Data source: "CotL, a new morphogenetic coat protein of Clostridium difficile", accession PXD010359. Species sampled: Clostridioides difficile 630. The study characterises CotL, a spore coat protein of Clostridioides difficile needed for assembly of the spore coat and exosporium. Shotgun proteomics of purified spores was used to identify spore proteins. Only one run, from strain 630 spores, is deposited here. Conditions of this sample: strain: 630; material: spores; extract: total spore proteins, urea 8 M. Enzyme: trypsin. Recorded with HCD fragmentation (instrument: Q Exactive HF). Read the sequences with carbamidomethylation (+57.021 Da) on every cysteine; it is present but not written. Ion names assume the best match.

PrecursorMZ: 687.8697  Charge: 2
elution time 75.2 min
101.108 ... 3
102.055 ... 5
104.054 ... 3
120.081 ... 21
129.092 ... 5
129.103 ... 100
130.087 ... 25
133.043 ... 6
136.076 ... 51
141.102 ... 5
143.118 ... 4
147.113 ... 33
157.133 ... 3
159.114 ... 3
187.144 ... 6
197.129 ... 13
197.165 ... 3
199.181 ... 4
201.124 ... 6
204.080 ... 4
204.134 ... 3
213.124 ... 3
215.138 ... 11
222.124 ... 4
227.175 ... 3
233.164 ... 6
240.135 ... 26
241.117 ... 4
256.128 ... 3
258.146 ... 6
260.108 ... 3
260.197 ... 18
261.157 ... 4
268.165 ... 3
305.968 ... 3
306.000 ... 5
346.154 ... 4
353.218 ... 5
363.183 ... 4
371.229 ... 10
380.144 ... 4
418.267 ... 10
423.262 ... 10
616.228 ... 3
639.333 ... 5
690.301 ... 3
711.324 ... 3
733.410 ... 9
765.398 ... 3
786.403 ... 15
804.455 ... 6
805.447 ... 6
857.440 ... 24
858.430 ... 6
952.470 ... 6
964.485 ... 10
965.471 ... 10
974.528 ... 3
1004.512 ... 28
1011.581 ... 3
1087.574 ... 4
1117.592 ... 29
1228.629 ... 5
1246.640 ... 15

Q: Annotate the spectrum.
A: 147.11 y1, 260.20 y2, 423.26 y3, 639.33 y5, 786.40 y6, 857.44 y7, 1004.51 y8, 1117.59 y9, 1246.64 y10, 258.15 b2, 371.23 b3, 952.47 b8, 1228.63 b10, 129.10 y1-H2O, 130.09 y1-NH3, 240.14 b2-H2O, 241.12 b2-NH3, 353.22 b3-H2O, 101.11 a1, 380.14 internal SEY, 102.06 imm E, 120.08 imm F, 136.08 imm Y

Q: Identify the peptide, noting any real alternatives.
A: KELFAFSEYLK - 99%

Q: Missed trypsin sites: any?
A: Number missed: 1, directly after K1.

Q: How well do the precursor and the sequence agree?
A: The deviation from the calculated m/z of 687.8688 is +1.3 ppm.